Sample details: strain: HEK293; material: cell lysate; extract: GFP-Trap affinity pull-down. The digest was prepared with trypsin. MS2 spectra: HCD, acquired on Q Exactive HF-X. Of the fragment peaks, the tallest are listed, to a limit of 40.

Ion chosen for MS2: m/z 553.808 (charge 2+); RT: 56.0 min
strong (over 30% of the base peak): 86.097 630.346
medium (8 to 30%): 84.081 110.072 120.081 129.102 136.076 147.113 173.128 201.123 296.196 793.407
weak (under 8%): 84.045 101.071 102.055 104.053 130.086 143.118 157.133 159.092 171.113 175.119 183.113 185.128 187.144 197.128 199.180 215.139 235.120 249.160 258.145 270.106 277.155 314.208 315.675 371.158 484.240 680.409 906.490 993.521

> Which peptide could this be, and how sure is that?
{"LSLYPGDTIK": "99%"}

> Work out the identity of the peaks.
84.081 = Imm-K-NH3 | 86.097 = Imm-L/I | 129.102 = y1-H2O | 130.086 = y1-NH3 | 136.076 = Imm-Y | 147.113 = y1 | 173.128 = a2 | 183.113 = b2-H2O | 187.144 = int. TI-CO | 197.128 = int. TI-H2O | 201.123 = b2 | 215.139 = int. TI | 249.160 = int. LY-CO | 258.145 = y5-H2O^2 | 270.106 = int. PGD | 277.155 = int. LY | 296.196 = b3-H2O | 314.208 = b3 | 315.675 = y6^2 | 371.158 = int. PGDT | 484.240 = int. PGDTI | 630.346 = y6 | 793.407 = y7 | 906.490 = y8 | 993.521 = y9